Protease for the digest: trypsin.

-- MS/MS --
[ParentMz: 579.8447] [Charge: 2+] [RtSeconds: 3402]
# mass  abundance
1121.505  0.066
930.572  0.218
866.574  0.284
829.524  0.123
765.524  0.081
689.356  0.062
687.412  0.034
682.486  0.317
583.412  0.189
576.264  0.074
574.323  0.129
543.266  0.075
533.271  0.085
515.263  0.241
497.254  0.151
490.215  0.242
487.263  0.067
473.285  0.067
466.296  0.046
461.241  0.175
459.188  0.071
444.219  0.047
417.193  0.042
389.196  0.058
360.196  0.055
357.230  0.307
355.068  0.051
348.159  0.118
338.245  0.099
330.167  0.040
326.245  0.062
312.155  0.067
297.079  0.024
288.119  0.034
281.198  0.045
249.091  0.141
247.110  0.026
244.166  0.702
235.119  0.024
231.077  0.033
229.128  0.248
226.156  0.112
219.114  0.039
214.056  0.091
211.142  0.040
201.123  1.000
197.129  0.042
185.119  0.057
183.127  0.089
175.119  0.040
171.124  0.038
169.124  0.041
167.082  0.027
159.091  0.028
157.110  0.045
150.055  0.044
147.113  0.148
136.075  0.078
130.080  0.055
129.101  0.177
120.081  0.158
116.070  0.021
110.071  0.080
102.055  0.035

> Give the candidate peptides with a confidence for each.
#1 DITM[Oxidation]VLILPK - firm, 99%

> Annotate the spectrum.
201.123,a2
244.166,y2
682.486,y6
866.574,y8-CH4SO
930.572,y8
583.412,y5
129.101,y1-H2O
461.241,internal-ITM[Oxidation]V
147.113,y1
249.091,internal-TM[Oxidation]
829.524,y7
348.159,internal-TM[Oxidation]V
226.156,y2-H2O
765.524,y7-CH4SO
576.264,b5
459.188,b4-H2O
312.155,b3-H2O
689.356,b6
326.245,internal-VLI
360.196,internal-M[Oxidation]VL
330.167,b3
219.114,internal-M[Oxidation]V-CO
247.110,internal-M[Oxidation]V